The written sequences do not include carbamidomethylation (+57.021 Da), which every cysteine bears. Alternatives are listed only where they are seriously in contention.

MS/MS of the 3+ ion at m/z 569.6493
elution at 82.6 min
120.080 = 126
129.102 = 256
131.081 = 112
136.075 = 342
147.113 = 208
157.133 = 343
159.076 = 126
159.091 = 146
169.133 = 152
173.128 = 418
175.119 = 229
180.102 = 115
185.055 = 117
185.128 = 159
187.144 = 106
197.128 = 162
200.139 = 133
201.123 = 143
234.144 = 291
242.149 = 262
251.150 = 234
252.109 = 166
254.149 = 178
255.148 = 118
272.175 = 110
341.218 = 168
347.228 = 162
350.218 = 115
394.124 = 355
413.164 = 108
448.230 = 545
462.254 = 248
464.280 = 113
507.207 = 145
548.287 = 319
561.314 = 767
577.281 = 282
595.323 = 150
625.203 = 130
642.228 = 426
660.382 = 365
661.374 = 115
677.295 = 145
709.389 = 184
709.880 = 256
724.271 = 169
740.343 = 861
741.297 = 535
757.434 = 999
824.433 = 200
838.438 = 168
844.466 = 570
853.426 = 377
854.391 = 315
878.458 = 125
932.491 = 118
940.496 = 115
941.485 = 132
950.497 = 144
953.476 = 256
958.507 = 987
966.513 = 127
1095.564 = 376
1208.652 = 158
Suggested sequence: GTIQVLHNSPVISWR (0.99)
Error: -0.2 ppm
Explained intensity: 52%
Bond coverage: 10 of 14
Source protein: Integrin alpha second immunoglobulin-like domain-containing protein (MEDL_62711, A0A8S3UYC4)
Identified fragments:
175.119 → y1
448.230 → y3
561.314 → y4
660.382 → y5
757.434 → y6
844.466 → y7
958.507 → y8
1095.564 → y9
548.287 → y9++
1208.652 → y10
159.076 → b2
950.497 → b9
940.496 → y8-H2O
941.485 → y8-NH3
709.389 → y12-H2O++
709.880 → y12-NH3++
254.149 → b3-H2O
932.491 → b9-H2O
131.081 → a2
169.133 → int(PV-CO)
173.128 → int(IS-CO)
197.128 → int(PV)
201.123 → int(IS)
242.149 → int(IQ)
251.150 → int(LH)
252.109 → int(HN)
341.218 → int(IQV)
350.218 → int(VLH)
159.091 → immonium W
Likely also present: DNGM[Oxidation]HAVIIYDDLSK (3+), giving y1 147.113, y2 234.144, y3 347.228, y4 462.254, y5 577.281, b6 642.228, y6 740.343, b7 741.297, y7 853.426, y8 966.513

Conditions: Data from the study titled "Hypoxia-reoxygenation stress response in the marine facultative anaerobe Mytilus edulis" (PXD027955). Biological source: Mytilus edulis. Experimental condition: material: digestive gland mitochondria; extract: phosphoprotein enrichment; treatment: normoxic control. The protein sample was treated with trypsin for digestion. What were the spectra measured on? Q Exactive.